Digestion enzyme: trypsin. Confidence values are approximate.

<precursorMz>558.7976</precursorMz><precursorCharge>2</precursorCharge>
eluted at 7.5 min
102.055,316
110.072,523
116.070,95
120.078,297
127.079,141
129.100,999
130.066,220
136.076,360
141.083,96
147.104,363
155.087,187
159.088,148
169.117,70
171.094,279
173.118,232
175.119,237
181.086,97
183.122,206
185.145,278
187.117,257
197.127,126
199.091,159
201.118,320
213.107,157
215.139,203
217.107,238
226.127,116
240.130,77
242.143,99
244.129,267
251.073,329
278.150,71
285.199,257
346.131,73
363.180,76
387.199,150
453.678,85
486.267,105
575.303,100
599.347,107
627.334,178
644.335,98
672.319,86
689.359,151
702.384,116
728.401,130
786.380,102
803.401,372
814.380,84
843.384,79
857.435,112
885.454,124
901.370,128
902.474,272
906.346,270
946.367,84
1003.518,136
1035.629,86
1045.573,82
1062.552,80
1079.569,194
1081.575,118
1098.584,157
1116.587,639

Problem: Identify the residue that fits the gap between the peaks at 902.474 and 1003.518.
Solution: It works out to 101.044, which fits threonine (T) (residue mass 101.048).

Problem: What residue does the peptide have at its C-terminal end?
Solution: It is arginine (R).

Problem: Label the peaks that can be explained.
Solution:
ion	m/z
y1	175.119
y6	689.359
y7	803.401
y8	902.474
y9	1003.518
b2	215.139
y4-18	486.267
y7-17	786.380
b2-18	197.127
E immonium	102.055

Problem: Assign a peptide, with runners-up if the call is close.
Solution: {"ITVNNAEVTR": "90%"}

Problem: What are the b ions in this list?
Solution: b2.

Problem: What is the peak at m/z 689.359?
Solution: Assignment for m/z 689.359: y6, i.e. the last 6 residues (NAEVTR), charge 1+.

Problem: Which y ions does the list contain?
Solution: y1, y6, y7, y8 and y9.

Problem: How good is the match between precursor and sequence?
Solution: We calculate m/z 558.8040, so the error is -11.5 ppm.